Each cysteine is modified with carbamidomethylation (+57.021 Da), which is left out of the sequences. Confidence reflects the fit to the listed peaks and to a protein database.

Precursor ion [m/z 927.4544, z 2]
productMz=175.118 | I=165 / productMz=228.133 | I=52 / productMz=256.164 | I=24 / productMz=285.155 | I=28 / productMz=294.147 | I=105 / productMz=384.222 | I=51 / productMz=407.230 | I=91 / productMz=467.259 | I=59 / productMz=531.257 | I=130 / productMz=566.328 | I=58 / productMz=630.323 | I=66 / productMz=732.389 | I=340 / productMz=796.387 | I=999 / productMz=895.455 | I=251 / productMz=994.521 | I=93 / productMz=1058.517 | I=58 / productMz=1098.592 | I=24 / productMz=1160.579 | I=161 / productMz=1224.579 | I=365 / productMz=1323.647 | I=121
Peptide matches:
  VGVQM(ox)VDDVVPYELM(ox)K 99%
Neutral mass: 1852.894 Da
Order not shown by the fragments: V1-V3, P11-E13, M15-K16
Ions assigned: [(228.133, "internal-VQ"), (256.164, "b3"), (285.155, "internal-GVQ"), (294.147, "y2"), (384.222, "b4"), (407.230, "y3"), (467.259, "b5-CH4SO"), (531.257, "b5"), (566.328, "b6-CH4SO"), (630.323, "b6"), (732.389, "y6-CH4SO"), (796.387, "y6"), (895.455, "y7"), (994.521, "y8"), (1058.517, "b10"), (1160.579, "y10-CH4SO"), (1224.579, "y10"), (1323.647, "y11")]

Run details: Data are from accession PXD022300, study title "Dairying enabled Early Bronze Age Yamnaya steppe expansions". Conditions of this sample: organism: Homo sapiens; material: dental calculus (ancient). Cleaved with trypsin. Recorded on Q Exactive HF.